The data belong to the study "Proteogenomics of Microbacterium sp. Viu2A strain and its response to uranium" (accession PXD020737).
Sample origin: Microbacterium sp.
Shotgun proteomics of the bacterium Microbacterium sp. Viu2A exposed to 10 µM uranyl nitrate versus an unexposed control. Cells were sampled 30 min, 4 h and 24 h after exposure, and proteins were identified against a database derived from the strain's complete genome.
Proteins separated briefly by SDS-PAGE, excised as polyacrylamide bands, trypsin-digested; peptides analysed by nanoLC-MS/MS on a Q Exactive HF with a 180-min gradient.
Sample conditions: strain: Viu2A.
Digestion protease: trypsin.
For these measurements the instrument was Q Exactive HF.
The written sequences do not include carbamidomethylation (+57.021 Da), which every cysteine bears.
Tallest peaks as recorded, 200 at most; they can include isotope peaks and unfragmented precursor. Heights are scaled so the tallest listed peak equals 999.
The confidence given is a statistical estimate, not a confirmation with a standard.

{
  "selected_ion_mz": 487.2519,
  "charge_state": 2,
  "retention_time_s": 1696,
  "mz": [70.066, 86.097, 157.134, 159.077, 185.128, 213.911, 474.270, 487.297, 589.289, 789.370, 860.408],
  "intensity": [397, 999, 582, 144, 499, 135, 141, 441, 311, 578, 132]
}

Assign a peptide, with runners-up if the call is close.
LAAEDVAER, 0.99

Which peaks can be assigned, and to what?
474.270 [y4]; 589.289 [y5]; 789.370 [y7]; 860.408 [y8]; 185.128 [b2]; 157.134 [a2]; 86.097 [imm L/I]

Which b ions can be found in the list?
b2.

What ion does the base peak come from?
The signal at m/z 86.097 is annotated imm L/I: the immonium ion of leucine or isoleucine.

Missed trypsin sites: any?
None were missed.